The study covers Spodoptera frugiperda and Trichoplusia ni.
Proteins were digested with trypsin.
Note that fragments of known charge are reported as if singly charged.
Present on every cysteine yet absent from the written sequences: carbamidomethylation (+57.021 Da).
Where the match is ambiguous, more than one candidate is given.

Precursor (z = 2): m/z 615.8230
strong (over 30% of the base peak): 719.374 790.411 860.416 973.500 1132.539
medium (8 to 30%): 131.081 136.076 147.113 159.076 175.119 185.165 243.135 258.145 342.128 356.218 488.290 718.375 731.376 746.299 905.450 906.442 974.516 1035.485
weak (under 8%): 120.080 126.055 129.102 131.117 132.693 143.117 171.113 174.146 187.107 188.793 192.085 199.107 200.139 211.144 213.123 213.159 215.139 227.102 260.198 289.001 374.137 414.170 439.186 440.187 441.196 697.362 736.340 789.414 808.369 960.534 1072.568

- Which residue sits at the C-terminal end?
  Lysine, K.

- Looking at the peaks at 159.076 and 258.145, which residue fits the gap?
  Spacing 99.069 -> valine (V), residue mass 99.068.

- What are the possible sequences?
  SAVIEENPLMK (confident, 99%)

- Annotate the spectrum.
  860.42 y7; 973.50 y8; 258.15 b3; 488.29 y4; 159.08 b2; 731.38 y6; 147.11 y1; 131.08 a2; 1072.57 y9; 129.10 y1-H2O

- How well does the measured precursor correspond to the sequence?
  Expected m/z 615.8236; deviation -0.9 ppm.

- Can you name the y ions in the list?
  y1, y4, y6, y7, y8 and y9.

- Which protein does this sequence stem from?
  Uncharacterized protein LOC113500869 isoform X1 (LOC113500869, A0A7E5WAA9, Trichoplusia ni), residues 1182 to 1192.

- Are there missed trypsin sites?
  No, none.